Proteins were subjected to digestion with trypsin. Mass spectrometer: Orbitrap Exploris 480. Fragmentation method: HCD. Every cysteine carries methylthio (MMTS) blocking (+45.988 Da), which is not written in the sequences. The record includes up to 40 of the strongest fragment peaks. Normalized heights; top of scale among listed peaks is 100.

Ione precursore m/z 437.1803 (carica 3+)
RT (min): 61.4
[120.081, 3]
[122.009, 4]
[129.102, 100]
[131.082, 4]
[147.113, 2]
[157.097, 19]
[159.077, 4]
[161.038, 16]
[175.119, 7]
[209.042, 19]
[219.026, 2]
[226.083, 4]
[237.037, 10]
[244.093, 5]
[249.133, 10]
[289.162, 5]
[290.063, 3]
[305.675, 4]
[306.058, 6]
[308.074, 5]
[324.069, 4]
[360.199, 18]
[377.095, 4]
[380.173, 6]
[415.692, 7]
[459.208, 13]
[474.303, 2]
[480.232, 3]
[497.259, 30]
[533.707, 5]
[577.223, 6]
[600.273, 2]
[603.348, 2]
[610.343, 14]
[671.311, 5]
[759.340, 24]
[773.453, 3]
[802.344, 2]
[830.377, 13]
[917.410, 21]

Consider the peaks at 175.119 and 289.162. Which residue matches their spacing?
The interval measures 114.043 and matches asparagine (N), residue mass 114.043.

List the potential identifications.
GVSCSACLHANR
Probability correct: 99%

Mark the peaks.
a2 at 129.102, y4 at 497.259, y6 at 759.340, y8 at 917.410, b2 at 157.097, internal SC-CO at 209.042, y3 at 360.199, y5 at 610.343, y7 at 830.377, y8++ at 459.208, y4++ at 249.133, internal SC at 237.037, y7++ at 415.692, y1 at 175.119, y6++ at 380.173, y10++ at 577.223, internal SCS-H2O at 306.058, y9++ at 533.707, internal CSA at 308.074, y2 at 289.162, internal SA at 159.077, internal SCS at 324.069, internal SA-CO at 131.082, y5++ at 305.675, internal CSA-H2O at 290.063, y4-NH3 at 480.232, internal SC-H2O at 219.026

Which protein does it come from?
Sucrose-phosphate synthase 1 (SPS1, Q94BT0), residues 996 to 1007; it is shared, with other genes numbering 1.

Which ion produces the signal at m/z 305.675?
m/z 305.675 corresponds to y5++, i.e. the last 5 residues (LHANR), charge 2+.